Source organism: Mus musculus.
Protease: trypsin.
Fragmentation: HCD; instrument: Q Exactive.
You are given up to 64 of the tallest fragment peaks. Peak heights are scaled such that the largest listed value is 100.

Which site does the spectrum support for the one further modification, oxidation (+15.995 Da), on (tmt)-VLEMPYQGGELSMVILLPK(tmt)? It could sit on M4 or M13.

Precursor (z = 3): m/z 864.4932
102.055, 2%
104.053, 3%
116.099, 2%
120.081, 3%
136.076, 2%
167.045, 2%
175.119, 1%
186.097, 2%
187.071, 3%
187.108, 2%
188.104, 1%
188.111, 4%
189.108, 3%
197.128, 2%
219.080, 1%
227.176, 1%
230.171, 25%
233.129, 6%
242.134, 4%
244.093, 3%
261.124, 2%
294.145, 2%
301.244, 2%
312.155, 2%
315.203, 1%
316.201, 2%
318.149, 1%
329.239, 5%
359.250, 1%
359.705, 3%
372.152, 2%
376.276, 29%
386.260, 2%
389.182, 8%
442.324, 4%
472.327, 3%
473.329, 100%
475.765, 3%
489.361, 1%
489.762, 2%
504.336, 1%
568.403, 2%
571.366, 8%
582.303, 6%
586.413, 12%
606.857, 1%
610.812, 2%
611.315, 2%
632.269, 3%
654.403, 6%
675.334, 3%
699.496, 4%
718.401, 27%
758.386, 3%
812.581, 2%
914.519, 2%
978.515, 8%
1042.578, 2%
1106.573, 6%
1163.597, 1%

The site of modification is M4; the peptide is (tmt)-VLEM(ox)PYQGGELSMVILLPK(tmt). Putting the modification on M4 matches b4 at 718.401, b6 at 978.515 and b7 at 1106.573; putting it on M13 does not.

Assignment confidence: 99%
Explained peaks: y1 = 376.276, y2 = 473.329, y3 = 586.413, y4 = 699.496, y5 = 812.581, b1 = 329.239, b2 = 442.324, b3 = 571.366, b4 = 718.401, b6 = 978.515, b7 = 1106.573, b8 = 1163.597, y1-NH3 = 359.250, y3-H2O = 568.403, b4-CH4SO = 654.403, b6-CH4SO = 914.519, b7-CH4SO = 1042.578, a1 = 301.244, int(GE) = 187.071, int(SM) = 219.080, int(IL) = 227.176, int(PY-CO) = 233.129, int(GGE) = 244.093, int(PY) = 261.124, int(SMV) = 318.149, int(QGGE) = 372.152, int(PYQ) = 389.182, int(PYQGGE) = 632.269, immonium E = 102.055, immonium M = 104.053, immonium Y = 136.076, cleaved tag = 230.171